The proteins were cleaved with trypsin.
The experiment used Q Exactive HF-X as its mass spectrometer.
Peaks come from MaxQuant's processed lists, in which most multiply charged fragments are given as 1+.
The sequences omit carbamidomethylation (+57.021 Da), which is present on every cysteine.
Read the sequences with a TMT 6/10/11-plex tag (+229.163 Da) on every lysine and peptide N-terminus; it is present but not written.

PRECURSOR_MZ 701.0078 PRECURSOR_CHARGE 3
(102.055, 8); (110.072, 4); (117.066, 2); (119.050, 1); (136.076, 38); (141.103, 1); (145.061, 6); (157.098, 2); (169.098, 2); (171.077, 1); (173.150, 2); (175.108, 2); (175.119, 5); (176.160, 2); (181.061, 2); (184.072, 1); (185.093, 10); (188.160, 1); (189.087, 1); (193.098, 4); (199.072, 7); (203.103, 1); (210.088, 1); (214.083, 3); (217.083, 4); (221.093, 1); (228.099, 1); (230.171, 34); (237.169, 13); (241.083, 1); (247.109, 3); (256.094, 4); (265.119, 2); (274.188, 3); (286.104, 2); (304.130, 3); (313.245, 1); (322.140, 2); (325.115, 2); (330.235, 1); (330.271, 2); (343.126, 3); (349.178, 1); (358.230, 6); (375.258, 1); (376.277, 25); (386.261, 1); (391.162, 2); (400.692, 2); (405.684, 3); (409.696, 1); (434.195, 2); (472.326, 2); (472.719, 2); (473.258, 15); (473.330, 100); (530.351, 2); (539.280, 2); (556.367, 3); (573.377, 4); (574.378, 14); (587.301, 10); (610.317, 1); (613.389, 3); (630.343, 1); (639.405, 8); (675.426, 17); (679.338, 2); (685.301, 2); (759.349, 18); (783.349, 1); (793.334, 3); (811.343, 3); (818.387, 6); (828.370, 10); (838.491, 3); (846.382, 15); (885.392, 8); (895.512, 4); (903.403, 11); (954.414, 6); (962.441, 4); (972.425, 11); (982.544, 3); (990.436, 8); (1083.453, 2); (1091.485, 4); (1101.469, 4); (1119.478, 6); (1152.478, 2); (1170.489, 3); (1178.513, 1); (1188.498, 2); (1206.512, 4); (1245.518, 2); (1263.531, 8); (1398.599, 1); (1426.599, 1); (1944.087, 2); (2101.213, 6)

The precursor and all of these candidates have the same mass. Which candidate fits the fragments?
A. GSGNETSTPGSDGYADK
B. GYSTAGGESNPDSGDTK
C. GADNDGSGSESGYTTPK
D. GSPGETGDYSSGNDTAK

The answer is C. Matched b and y ions: 1 for A, 1 for B, 19 for C and 1 for D.

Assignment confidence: 0.99
Marked peaks: 376.28 is y_1, 473.33 is y_2, 237.17 is y_2(2+), 574.38 is y_3, 675.43 is y_4, 838.49 is y_5, 895.51 is y_6, 982.54 is y_7, 358.23 is b_2, 473.26 is b_3, 587.30 is b_4, 759.35 is b_6, 846.38 is b_7, 903.40 is b_8, 990.44 is b_9, 1119.48 is b_10, 1206.51 is b_11, 1263.53 is b_12, 1426.60 is b_13, 556.37 is y_3-18, 685.30 is b_5-17, 828.37 is b_7-18, 885.39 is b_8-18, 972.43 is b_9-18, 1101.47 is b_10-18, 1188.50 is b_11-18, 1245.52 is b_12-18, 330.24 is a_2, 818.39 is a_7, 962.44 is a_9, 1091.49 is a_10, 1178.51 is a_11, 1398.60 is a_13, 117.07 is internal GS-28, 145.06 is internal GS, 175.11 is internal TT-28, 185.09 is internal TT-18, 189.09 is internal SE-28, 193.10 is internal GY-28, 199.07 is internal SE-18, 203.10 is internal TT, 217.08 is internal SE, 221.09 is internal GY, 247.11 is internal YT-18, 265.12 is internal YT, 304.13 is internal GYT-18, 322.14 is internal GYT, 102.06 is E immonium, 136.08 is Y immonium, 230.17 is whole tag